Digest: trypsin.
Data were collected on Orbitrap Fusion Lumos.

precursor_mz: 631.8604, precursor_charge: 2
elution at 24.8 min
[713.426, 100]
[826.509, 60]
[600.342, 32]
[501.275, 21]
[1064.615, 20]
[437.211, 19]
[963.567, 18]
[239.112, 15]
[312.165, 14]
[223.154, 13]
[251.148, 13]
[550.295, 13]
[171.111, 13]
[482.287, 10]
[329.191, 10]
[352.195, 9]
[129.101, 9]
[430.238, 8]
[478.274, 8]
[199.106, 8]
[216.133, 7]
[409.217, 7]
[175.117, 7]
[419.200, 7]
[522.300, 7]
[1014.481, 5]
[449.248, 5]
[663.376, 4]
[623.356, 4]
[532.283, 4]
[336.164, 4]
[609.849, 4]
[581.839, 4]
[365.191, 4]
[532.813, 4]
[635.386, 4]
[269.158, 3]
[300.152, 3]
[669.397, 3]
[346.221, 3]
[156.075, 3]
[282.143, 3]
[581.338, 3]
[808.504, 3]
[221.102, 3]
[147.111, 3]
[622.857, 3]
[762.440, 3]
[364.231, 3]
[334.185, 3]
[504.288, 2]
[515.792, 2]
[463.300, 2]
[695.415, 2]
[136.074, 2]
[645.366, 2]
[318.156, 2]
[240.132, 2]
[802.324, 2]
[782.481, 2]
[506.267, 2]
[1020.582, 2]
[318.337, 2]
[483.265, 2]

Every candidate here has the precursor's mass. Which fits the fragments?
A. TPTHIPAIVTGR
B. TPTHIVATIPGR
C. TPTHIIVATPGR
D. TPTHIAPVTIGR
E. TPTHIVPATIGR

C.

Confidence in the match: firm, 99%
Fragment ions: a2+ = 171.111, y1+ = 175.117, b2+ = 199.106, internal TH-H2O = 221.102, internal HI-CO = 223.154, internal TH = 239.112, internal HI = 251.148, b3-H2O+ = 282.143, b3+ = 300.152, y3-NH3+ = 312.165, internal PTH-H2O = 318.156, y3+ = 329.191, internal THI-H2O = 334.185, internal PTH = 336.164, internal THI = 352.195, internal HII = 364.231, a4+ = 409.217, b4-H2O+ = 419.200, y4+ = 430.238, b4+ = 437.211, internal PTHI = 449.248, internal HIIV = 463.300, y9++ = 482.287, y5-H2O+ = 483.265, y5+ = 501.275, a5+ = 522.300, b5-H2O+ = 532.283, y10++ = 532.813, b5+ = 550.295, y11++ = 581.338, y11++ iso1 = 581.839, y6+ = 600.342, prec-H2O++ = 622.857, a6+ = 635.386, b6-H2O+ = 645.366, b6+ = 663.376, y7-H2O+ = 695.415, y7+ = 713.426, b7+ = 762.440, y8-H2O+ = 808.504, y8+ = 826.509, y9+ = 963.567, y10+ = 1064.615